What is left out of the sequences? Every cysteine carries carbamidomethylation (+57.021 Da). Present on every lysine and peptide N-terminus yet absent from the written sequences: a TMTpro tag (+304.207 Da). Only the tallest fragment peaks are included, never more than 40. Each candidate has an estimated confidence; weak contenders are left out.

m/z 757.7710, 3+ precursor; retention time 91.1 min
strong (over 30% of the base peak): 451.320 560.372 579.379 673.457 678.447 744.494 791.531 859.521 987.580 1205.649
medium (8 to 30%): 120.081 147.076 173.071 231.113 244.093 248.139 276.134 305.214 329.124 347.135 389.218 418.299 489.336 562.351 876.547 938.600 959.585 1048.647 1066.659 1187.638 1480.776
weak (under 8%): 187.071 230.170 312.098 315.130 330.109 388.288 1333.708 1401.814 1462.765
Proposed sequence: LAALADQW(+31.99)QFLVQK (0.90)
PTMs: dioxidation on W8; Formula: C93[13C]14H169N21[15N]4O28; Calculated mass: 2270.2920 Da; Error: -0.4 ppm; Explained intensity: 91%; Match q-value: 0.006; Precursor neutral mass: 2270.291 Da
Interpreted peaks:
imm(F) 120.081
int. AD 187.071
int. DQ 244.093
int. QF-28 248.139
int. QF 276.134
tag ion 305.214
int. ADQ 315.130
int. QW(+31.99) 347.135
int. QFL 389.218
b1 418.299
y1 451.320
b2 489.336
b3 560.372
y2-17 562.351
y2 579.379
b4 673.457
y3 678.447
b5 744.494
y4 791.531
b6 859.521
y5 938.600
a7 959.585
b7 987.580
y6 1066.659
b8-18 1187.638
b8 1205.649
b9 1333.708
b10-18 1462.765
b10 1480.776

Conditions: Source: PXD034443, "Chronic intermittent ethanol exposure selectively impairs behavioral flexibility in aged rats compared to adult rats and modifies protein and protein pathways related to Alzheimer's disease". The sample was sourced from Rattus norvegicus. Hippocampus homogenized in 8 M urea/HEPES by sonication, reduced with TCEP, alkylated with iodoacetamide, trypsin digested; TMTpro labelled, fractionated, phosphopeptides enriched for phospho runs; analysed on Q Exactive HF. The sample: material: hippocampus; time: aged (70 weeks old at start); tmt mix: ethanol gavage and water gavage rats; fraction: 5. Digest: trypsin. The instrument used was Q Exactive HF.